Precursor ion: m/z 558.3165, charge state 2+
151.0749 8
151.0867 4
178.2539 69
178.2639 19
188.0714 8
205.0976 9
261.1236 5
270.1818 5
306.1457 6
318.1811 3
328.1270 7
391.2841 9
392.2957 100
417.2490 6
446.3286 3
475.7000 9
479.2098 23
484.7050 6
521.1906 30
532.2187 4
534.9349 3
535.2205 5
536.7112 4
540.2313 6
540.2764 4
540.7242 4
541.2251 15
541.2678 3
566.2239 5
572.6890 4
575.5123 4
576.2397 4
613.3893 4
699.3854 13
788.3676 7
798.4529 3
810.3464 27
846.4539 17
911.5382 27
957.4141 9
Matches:
  AVVFGPNLLW (very likely)
Modifications: none
Monoisotopic mass: 1114.6175 Da
Explained intensity: 17%
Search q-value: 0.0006
Protein's organism: Homo sapiens
Order not shown by the fragments: A1-V3, G5-L8
Peak labels:
y1 205.0976
y2 318.1811
y6 699.3854
y7 846.4539
b3 270.1818
b4 417.2490
b8 798.4529
b9 911.5382

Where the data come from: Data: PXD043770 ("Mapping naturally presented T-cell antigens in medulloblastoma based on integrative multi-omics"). Species: Homo sapiens. Experimental condition: material: brain tumor tissue; clinical group: medulloblastoma; extract: HLA class I immunoprecipitation (W6/32). No digest: the peptides were measured without adding a protease. Fragmentation was carried out by CID, with Orbitrap Fusion Lumos as the instrument.